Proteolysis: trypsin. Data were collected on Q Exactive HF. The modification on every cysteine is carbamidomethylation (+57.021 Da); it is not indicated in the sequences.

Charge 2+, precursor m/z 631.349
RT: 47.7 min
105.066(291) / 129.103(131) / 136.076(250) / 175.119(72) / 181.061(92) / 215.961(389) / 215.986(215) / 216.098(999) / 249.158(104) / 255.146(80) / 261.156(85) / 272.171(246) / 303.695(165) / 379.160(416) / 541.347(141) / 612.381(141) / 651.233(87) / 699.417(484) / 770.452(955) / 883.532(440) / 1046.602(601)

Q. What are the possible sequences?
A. SQYIASAVAVPR, probability 99%

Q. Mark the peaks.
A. 136.076 Y immonium, 175.119 y1, 216.098 b2, 255.146 y2-NH3, 272.171 y2, 379.160 b3, 541.347 y5, 612.381 y6, 699.417 y7, 770.452 y8, 883.532 y9, 1046.602 y10

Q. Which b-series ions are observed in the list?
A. b2 and b3.

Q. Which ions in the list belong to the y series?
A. y1, y2, y5, y6, y7, y8, y9 and y10.

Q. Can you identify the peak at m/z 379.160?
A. m/z 379.160 is assigned as b3, that is, the first 3 residues (SQY), charge 1+.